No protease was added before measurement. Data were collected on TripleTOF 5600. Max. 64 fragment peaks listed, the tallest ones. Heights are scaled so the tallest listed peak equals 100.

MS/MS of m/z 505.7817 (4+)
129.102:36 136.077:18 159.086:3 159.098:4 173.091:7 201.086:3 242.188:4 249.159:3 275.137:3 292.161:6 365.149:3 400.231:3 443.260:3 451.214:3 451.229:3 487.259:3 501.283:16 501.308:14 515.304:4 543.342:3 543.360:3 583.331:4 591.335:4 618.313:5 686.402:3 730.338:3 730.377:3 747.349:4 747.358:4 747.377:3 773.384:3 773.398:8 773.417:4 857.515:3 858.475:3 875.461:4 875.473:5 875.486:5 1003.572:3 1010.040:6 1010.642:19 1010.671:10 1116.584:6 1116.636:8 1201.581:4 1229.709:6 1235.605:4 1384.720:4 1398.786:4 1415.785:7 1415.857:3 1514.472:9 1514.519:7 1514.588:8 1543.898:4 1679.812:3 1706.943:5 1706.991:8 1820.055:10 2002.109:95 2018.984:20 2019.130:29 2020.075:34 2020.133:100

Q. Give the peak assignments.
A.
136.08 → immonium Y
501.28 → precursor-H2O++++
1820.06 → y15
1116.64 → y10
773.40 → b6-H2O
173.09 → a2
1415.79 → y12
1229.71 → y11
1706.94 → y14
618.31 → y6
875.46 → y8
747.36 → y7
1543.90 → y13
515.30 → y13+++
1398.79 → y12-NH3
1003.57 → y9
201.09 → b2
730.34 → y7-NH3

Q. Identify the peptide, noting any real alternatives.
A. EALYKWLLKKEGKDKNG, probability 0.99

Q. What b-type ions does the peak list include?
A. b2.

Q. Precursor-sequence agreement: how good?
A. The error is -8.7 ppm, given a calculated m/z of 505.7861.

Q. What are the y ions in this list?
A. y6, y7, y8, y9, y10, y11, y12, y13, y14 and y15.